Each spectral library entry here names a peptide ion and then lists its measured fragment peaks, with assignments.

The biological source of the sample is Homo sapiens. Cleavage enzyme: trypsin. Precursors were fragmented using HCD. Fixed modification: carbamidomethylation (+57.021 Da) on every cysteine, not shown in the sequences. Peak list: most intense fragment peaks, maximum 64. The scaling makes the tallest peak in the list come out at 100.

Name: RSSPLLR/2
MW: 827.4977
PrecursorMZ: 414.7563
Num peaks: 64
103.686 3
103.690 3
112.087 20 imm(R-NH3)
115.087 11
116.071 8
130.098 3
140.082 7
156.114 11
157.097 5 internal SP-CO
157.109 13 y1-H2O
158.093 26 y1-NH3
167.082 4 internal SP-H2O
175.119 100 y1
183.150 3 internal PL-CO
184.109 4
185.093 4 internal SP
192.106 6
199.119 14
200.619 21
206.103 2 b4-NH3^2
211.144 5 internal PL
214.617 12 b4^2
227.114 9 b2-NH3
244.141 3 b2
254.113 3
271.177 16 y2-NH3
286.152 2
288.204 3 y2
298.177 5 internal SPL
303.179 3 a3
304.086 4
313.163 3 b3-H2O
314.147 3 b3-NH3
331.153 2
331.173 17 b3
344.977 2
385.233 4
391.239 3
393.747 2
397.240 2
399.752 8
405.752 13 parent-H2O^2
406.244 60 parent-NH3^2
428.226 4 b4
481.315 6 y4-NH3
496.289 7
498.340 20 y4
511.298 2
513.316 29 a5
524.283 15 b5-NH3
540.326 3
541.310 70 b5
585.373 24 y5
609.374 8
626.399 48 a6
637.369 6 b6-NH3
642.400 2
654.394 32 b6
671.421 4
672.405 51 y6
682.393 4
751.443 2
752.442 3
769.459 22
Assignment confidence: very strong